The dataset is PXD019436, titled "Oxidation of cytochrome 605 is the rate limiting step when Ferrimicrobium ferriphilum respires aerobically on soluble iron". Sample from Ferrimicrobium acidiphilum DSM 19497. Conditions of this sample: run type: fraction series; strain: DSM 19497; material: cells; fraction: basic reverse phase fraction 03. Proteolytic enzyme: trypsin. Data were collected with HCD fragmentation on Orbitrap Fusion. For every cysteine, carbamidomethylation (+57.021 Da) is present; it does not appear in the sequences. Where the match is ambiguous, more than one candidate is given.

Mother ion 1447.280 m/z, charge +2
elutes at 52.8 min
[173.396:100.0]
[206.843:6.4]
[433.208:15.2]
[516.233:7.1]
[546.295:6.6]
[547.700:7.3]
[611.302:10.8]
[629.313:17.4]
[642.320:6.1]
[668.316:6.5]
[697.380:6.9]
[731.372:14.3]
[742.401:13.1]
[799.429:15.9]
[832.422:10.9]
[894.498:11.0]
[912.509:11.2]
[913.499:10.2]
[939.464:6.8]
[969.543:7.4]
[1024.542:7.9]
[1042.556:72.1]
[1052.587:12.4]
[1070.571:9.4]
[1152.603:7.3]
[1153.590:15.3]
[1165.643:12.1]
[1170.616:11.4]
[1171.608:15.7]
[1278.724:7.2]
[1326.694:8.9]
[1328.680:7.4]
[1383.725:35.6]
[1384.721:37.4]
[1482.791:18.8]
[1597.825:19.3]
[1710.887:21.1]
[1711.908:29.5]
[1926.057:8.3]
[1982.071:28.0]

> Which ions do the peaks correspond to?
433.208 y4, 546.295 y5 +L, 731.372 y7 +NA, 832.422 y8 +T, 1042.556 y10 +PL, 1170.616 y11 +Q, 1326.694 y13 +GV, 1383.725 y14 +G, 1482.791 y15 +V, 1597.825 y16 +D, 1710.887 y17 +L, 1982.071 y20 +GTI, 516.233 b5, 629.313 b6 +L, 742.401 b7 +L, 799.429 b8 +G, 912.509 b9 +L, 969.543 b10 +G, 1070.571 b11 +T, 1024.542 y10-H2O, 1152.603 y11-H2O, 1153.590 y11-NH3, 611.302 b6-H2O, 894.498 b9-H2O, 1165.643 b12-H2O, 1278.724 b13-H2O, 1384.721 y14 M+1

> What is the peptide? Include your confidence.
LGQ[Deamidated]SQ[Deamidated]LLGLGTILDVGGVQPLTNALNDGK [0.95]

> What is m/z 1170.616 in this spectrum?
The m/z 1170.616 peak is y11, meaning the last 11 residues (QPLTNALNDGK), charge 1+.

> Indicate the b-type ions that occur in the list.
b5, b6, b7, b8, b9, b10 and b11.

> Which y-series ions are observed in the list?
y4, y5, y7, y8, y10, y11, y13, y14, y15, y16, y17 and y20.

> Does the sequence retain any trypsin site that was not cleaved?
No.